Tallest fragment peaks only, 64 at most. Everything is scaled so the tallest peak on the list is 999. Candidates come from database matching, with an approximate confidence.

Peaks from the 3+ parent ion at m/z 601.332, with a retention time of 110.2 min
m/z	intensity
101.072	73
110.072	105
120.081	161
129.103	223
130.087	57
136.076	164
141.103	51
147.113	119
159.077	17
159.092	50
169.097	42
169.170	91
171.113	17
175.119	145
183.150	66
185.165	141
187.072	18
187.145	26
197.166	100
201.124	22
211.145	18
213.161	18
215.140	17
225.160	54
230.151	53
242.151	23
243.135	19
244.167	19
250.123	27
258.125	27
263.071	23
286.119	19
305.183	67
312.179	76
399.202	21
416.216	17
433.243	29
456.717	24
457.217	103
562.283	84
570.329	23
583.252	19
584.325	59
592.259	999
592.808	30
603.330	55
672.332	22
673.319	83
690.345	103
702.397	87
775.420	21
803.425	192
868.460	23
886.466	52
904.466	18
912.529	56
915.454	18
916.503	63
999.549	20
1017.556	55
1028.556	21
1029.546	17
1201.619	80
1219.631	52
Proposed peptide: [Acetyl]-VLDTKWTLLQEQGTK
Certainty: 99%
Modified residues: acetylation on the N-terminus; Chemical formula: C81H132N20O26; Monoisotopic mass: 1800.9622 Da; Bond coverage: 8 of 14; Observed mass: 1800.974 Da; Residues whose order the peaks leave open: V1-W6, G13-T14
Peak assignments:
101.072	73	immonium Q
110.072	105	unknown
120.081	161	unknown
129.103	223	y(1)-H2O
130.087	57	y(1)-NH3
136.076	164	unknown
141.103	51	unknown
147.113	119	y(1)
159.077	17	unknown
159.092	50	immonium W
169.097	42	unknown
169.170	91	unknown
171.113	17	unknown
175.119	145	unknown
183.150	66	unknown
185.165	141	unknown
187.072	18	unknown
187.145	26	unknown
197.166	100	unknown
201.124	22	unknown
211.145	18	unknown
213.161	18	unknown
215.140	17	unknown
225.160	54	unknown
230.151	53	y(2)-H2O
242.151	23	unknown
243.135	19	unknown
244.167	19	unknown
250.123	27	unknown
258.125	27	unknown
263.071	23	unknown
286.119	19	unknown
305.183	67	y(3)
312.179	76	unknown
399.202	21	unknown
416.216	17	y(4)-NH3
433.243	29	y(4)
456.717	24	unknown
457.217	103	unknown
562.283	84	y(5)
570.329	23	unknown
583.252	19	unknown
584.325	59	unknown
592.259	999	unknown
592.808	30	unknown
603.330	55	unknown
672.332	22	y(6)-H2O
673.319	83	y(6)-NH3
690.345	103	y(6)
702.397	87	unknown
775.420	21	unknown
803.425	192	y(7)
868.460	23	b(7)-H2O
886.466	52	b(7)
904.466	18	unknown
912.529	56	unknown
915.454	18	unknown
916.503	63	y(8)
999.549	20	b(8)
1017.556	55	y(9)
1028.556	21	unknown
1029.546	17	unknown
1201.619	80	unknown
1219.631	52	unknown

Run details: organism=Homo sapiens. The protease here was trypsin. Frag. method: HCD.